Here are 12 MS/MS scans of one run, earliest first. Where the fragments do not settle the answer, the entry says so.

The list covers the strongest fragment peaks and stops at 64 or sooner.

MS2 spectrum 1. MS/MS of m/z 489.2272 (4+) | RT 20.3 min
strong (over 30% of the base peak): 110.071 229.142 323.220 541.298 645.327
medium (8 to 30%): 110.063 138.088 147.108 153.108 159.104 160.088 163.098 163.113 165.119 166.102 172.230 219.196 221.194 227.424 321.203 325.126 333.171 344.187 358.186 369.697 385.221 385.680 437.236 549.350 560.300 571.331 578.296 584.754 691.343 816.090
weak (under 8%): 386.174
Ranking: unidentified

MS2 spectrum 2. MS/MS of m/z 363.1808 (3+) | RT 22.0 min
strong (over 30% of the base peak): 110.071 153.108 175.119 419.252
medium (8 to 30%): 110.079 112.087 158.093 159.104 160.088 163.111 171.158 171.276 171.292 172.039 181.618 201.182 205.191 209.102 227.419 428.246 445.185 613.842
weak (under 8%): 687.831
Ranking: none found

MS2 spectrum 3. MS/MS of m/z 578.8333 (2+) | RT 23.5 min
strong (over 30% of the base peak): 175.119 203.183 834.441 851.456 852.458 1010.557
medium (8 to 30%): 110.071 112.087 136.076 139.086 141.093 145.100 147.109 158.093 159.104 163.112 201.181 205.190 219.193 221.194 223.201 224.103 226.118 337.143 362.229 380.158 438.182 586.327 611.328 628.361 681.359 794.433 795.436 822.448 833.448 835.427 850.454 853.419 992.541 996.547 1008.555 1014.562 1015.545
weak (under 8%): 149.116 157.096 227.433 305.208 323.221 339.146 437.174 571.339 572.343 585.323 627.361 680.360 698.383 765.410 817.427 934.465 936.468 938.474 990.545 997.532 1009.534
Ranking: none found

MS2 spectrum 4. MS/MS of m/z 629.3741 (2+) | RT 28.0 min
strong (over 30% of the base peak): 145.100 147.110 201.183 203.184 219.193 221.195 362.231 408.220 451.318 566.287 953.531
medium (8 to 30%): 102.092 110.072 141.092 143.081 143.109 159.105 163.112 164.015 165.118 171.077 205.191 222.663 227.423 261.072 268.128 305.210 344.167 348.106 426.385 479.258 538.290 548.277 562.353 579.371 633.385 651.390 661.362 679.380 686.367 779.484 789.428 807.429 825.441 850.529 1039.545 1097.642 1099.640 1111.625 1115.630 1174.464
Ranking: unassigned

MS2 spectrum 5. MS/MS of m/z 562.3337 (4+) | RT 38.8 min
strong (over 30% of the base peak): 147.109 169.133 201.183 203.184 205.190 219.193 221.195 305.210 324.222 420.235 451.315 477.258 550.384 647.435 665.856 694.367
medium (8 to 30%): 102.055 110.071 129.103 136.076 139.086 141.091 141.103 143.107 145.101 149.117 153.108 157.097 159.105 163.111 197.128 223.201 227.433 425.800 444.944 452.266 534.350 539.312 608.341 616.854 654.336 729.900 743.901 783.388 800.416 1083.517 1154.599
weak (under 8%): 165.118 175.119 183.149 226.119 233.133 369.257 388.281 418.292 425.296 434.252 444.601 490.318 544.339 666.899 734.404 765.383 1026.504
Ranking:
* (+304.21)-FSDEK(+304.21)DGVLPVK(+304.21) | 0.99
Molecular formula: C81[13C]21H168N23[15N]3O29
Precursor error: -1.3 ppm
Bonds covered: 10 of 11
Residues the ladder does not order: F1-S2
What each peak is: imm E = 102.055 | intact tag = 305.210 | y3++ = 324.222 | y1+ = 451.315 | b2+ = 539.312 | y2+ = 550.384 | b5++ = 608.341 | y3+ = 647.435 | b3+ = 654.336 | b6++ = 665.856 | b7++ = 694.367 | b8++ = 743.901 | b4+ = 783.388

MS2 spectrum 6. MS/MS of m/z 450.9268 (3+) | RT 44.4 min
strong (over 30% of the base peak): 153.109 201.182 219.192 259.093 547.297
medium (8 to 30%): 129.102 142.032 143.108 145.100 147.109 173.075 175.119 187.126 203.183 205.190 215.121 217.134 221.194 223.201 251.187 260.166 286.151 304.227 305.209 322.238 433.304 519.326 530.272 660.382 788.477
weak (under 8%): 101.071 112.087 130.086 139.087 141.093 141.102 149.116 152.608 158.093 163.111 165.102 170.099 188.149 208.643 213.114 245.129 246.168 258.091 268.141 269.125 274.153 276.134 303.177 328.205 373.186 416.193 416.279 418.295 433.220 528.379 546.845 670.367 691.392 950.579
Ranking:
* (+42.01)-DTK(+304.21)IQMLR | 0.25
What each peak is: imm Q = 101.071 | imm R-NH3 = 112.087 | y1-NH3+ = 158.093 | y1+ = 175.119 | b2+ = 259.093 | y4++ = 274.153 | intact tag = 305.209 | int. IQM = 373.186 | y4-NH3+ = 530.272 | y6++ = 546.845 | y4+ = 547.297 | y5+ = 660.382 | b3+ = 691.392

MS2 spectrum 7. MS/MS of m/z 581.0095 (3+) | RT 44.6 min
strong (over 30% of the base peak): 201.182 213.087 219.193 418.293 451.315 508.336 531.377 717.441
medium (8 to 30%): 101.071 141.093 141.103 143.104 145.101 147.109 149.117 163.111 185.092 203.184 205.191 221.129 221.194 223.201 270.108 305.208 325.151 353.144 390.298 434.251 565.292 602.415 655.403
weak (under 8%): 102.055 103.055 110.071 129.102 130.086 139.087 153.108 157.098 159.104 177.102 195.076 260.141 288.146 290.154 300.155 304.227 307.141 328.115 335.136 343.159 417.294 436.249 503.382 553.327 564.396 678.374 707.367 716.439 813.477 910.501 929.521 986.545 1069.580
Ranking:
* (+304.21)-LLADPNGTFGK(+304.21) | 0.95
Molecular formula: C65[13C]14H129N19[15N]2O22
Precursor error: +2.0 ppm
Bonds covered: 8 of 10
Residues the ladder does not order: P5-N6, G7-T8
What each peak is: int. DP-CO = 185.092 | int. DP = 213.087 | int. LAD = 300.155 | intact tag = 305.208 | a1+ = 390.298 | b1+ = 418.293 | y1+ = 451.315 | a2+ = 503.382 | y2+ = 508.336 | b2+ = 531.377 | b3+ = 602.415 | y3+ = 655.403 | b4+ = 717.441 | y5+ = 813.477 | b8-NH3+ = 1069.580

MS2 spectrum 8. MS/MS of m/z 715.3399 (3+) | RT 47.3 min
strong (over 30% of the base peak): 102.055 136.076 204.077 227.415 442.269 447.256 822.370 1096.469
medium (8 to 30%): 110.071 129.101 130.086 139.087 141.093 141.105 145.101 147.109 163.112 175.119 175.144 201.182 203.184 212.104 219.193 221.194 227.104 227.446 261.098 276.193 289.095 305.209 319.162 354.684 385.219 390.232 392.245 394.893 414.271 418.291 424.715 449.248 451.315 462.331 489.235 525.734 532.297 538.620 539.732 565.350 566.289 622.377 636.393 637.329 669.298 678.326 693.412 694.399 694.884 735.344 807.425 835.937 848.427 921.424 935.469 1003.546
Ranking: not identified

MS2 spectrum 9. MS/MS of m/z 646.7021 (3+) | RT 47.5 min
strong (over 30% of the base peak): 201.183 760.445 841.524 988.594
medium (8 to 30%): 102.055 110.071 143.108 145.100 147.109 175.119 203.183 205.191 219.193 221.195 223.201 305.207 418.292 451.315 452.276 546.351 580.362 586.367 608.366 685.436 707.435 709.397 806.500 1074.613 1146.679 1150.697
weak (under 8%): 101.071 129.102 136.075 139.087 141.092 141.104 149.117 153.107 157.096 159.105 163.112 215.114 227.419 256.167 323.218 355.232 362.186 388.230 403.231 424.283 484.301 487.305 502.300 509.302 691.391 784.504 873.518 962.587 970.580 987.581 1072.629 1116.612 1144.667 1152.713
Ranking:
* (+304.21)-LQVDINELEEK(+304.21) | 0.99
Molecular formula: C71[13C]14H144N20[15N]2O28
Precursor error: -4.4 ppm
Bonds covered: 7 of 10
Residues the ladder does not order: V3-D4, I5-E7
What each peak is: imm Q = 101.071 | imm E = 102.055 | y4-NH3++ = 403.231 | b1+ = 418.292 | y1+ = 451.315 | b2+ = 546.351 | y2+ = 580.362 | y3-H2O+ = 691.391 | y3+ = 709.397 | b4+ = 760.445 | b7+ = 1116.612
Looks chimeric with: (+304.21)-FGVVVVGVGR [z=2] - y1+ = 175.119 | y4+ = 388.230 | b2+ = 509.302 | y6+ = 586.367 | b3+ = 608.366 | b4+ = 707.435 | y8+ = 784.504 | b5+ = 806.500 | y9+ = 841.524 | b7+ = 962.587

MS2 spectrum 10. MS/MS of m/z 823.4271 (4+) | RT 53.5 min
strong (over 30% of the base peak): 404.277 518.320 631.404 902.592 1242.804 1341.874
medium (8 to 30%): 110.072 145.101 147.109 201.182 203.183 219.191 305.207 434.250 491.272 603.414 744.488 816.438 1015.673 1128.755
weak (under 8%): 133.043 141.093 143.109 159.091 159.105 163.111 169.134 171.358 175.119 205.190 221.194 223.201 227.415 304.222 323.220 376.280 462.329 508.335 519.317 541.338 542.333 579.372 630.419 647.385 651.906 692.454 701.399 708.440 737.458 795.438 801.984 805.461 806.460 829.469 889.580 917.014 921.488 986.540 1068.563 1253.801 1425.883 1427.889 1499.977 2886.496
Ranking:
* (+304.21)-EGPIDLGAC(+57.02)NQDDWISAVRPVIEK(+304.21) | 0.75
What each peak is: imm C(cam) = 133.043 | imm W = 159.091 | b1+ = 434.250 | b2+ = 491.272 | y9++ = 651.906 | b4+ = 701.399 | y10++ = 708.440 | b5+ = 816.438 | y5+ = 889.580 | b7+ = 986.540

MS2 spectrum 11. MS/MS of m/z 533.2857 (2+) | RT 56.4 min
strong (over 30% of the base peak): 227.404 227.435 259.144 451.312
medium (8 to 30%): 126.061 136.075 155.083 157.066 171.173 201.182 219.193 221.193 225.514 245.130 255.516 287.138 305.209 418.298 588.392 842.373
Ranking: unidentified

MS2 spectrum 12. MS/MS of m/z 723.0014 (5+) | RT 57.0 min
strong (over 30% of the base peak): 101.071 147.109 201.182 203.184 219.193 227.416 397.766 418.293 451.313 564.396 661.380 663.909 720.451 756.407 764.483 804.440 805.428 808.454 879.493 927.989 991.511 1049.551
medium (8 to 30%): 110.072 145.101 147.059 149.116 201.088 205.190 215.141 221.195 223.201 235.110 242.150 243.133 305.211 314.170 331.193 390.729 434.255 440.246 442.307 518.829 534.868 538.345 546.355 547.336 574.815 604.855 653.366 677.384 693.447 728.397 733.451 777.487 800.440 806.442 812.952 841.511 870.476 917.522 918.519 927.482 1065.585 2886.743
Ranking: unassigned

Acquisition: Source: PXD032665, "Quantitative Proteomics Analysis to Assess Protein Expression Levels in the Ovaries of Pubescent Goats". The analysed material came from Capra hircus. The study compares ovarian protein abundance between prepubertal and pubertal goats of an indigenous breed to find proteins linked to puberty onset. Left ovaries from three prepubertal and three pubertal goats were labelled with iTRAQ, pooled and analysed together by LC-MS/MS. The protease here was trypsin. Instrument of acquisition: Q Exactive HF.